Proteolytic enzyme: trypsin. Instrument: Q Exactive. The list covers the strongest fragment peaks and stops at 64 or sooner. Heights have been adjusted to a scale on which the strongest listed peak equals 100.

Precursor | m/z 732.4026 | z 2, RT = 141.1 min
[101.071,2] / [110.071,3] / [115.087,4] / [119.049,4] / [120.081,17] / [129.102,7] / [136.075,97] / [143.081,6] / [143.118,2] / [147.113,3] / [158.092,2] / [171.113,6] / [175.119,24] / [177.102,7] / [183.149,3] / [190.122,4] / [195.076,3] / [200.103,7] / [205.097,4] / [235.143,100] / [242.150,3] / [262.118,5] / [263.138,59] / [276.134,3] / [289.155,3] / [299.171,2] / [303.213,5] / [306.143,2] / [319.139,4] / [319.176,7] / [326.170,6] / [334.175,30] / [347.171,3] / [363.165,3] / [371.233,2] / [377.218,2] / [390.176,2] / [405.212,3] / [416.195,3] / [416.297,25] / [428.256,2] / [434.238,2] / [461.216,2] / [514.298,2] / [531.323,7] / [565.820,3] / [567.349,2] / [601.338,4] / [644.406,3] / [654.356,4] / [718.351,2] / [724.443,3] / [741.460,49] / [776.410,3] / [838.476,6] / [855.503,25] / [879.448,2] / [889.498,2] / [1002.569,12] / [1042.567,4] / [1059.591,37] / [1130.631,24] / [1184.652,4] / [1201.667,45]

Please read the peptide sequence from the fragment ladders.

Precursor m/z = 732.4026, charge = 2+, neutral mass = 1462.791 Da.

With water plus a proton (19.018) as the starting point, the y ladder from the C-terminus reads:
y1 175.119: +156.101 = R
y2 303.213: +128.094 = K
y3 416.297: +113.084 = L/I
y4 531.323: +115.026 = D
y5 644.406: +113.083 = L/I
y6 741.460: +97.054 = P
y7 855.503: +114.043 = N
y8 1002.569: +147.066 = F
y9 1059.591: +57.022 = G
y10 1130.631: +71.040 = A
y11 1201.667: +71.036 = A
Difference between MH+ and the last y ion: 262.13 = maybe V + Y; order not shown

b series read N-terminus first; origin at a proton (1.007):
b2 263.138: +262.131 = maybe V + Y; order not shown
b3 334.175: +71.037 = A
b4 405.212: +71.037 = A

What the steps support is <gap 262.131>AAGFNPLDLKR; they leave the rest open. Any L could be I.

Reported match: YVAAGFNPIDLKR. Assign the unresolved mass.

262.131 = YV (calculated 262.132)
Calculated mass 1462.793 Da; observed 1462.791 Da.

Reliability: very strong
Peak annotations: 115.09 int AA-CO, 120.08 Imm-F, 136.08 Imm-Y, 143.08 int AA, 143.12 int VA-CO, 158.09 y1-NH3+, 171.11 int VA, 175.12 y1+, 177.10 int GF-CO, 200.10 int AAG, 205.10 int GF, 235.14 a2+, 242.15 int VAA, 262.12 int FN, 263.14 b2+, 276.13 int AGF, 299.17 int VAAG, 303.21 y2+, 319.14 int GFN, 326.17 int PID, 334.18 b3+, 347.17 int AAGF, 371.23 y6++, 377.22 a4+, 390.18 int AGFN, 405.21 b4+, 416.20 int GFNP, 416.30 y3+, 428.26 y7++, 514.30 y4-NH3+, 531.32 y4+, 565.82 y10++, 567.35 int PIDLK, 601.34 y11++, 644.41 y5+, 741.46 y6+, 838.48 y7-NH3+, 855.50 y7+, 1002.57 y8+, 1042.57 y9-NH3+, 1059.59 y9+, 1130.63 y10+, 1201.67 y11+